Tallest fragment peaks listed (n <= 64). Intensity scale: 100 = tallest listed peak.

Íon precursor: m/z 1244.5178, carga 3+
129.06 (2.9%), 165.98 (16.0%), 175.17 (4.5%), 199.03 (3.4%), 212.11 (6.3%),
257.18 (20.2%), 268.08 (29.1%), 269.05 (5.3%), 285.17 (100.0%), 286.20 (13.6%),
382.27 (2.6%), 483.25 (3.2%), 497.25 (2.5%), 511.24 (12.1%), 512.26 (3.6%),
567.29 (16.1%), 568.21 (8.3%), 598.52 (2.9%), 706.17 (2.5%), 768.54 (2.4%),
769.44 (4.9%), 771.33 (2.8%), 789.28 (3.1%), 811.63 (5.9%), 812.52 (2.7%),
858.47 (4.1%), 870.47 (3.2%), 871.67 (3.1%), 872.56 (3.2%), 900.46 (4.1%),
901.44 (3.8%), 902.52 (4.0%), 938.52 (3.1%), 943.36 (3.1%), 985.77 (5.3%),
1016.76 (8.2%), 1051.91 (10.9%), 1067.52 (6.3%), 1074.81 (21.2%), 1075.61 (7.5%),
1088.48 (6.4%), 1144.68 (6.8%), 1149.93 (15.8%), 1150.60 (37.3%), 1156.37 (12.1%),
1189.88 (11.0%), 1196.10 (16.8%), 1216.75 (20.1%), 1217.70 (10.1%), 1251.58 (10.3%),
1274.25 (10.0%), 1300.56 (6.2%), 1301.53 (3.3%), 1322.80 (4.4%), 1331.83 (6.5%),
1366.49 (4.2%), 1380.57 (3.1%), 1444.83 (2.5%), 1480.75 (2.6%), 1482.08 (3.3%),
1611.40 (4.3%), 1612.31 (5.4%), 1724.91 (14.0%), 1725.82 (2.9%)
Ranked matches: {"FHPEPYGLEDDQRSMGYDDLDYGMMSDYGTAR": "99%"}
Modified residues: none | Monoisotopic mass: 3730.5287 Da | Precursor mass error: +0.8 ppm | Share of listed intensity explained: 55% | Cleavages seen: 14 of 31 | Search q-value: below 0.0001 | Neutral mass: 3730.532 Da | Order not fixed by the main ion series: F1-H2, P5-Y6, G7-E9, Q12-L20, G23-M24, S26-D27, Y28-A31
Explained peaks: 285.17: b2, 268.08: b2-17, 1074.81: y28^3+ or y19^2+, 257.18: a2, 1216.75: y21^2+, 567.29: y5, 1149.93: y30^3+, 511.24: b4, 1189.88: y31-18^3+ or y31-17^3+, 1251.58: y11, 1274.25: y22^2+, 1331.83: y23^2+, 1088.48: y10, 1300.56: b11, 769.44: y7, 175.17: y1, 1611.40: y28^2+, 1366.49: y12, 900.46: y8, 512.26: b4 iso1, 1301.53: b11 iso1, 1482.08: b25^2+, 483.25: a4, 771.33: b6, 382.27: b3

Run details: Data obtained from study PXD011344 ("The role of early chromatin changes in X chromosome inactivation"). Derived from Mus musculus. Experimental condition: strain: TX1072 female embryonic stem cell line or derived clone; material: embryonic stem cell nuclear extract; extract: anti-FLAG immunoprecipitation, on-bead digest. The digest was prepared with trypsin. Instrument: Orbitrap Fusion, HCD. MS2 resolution: low (0.5 m/z tolerance).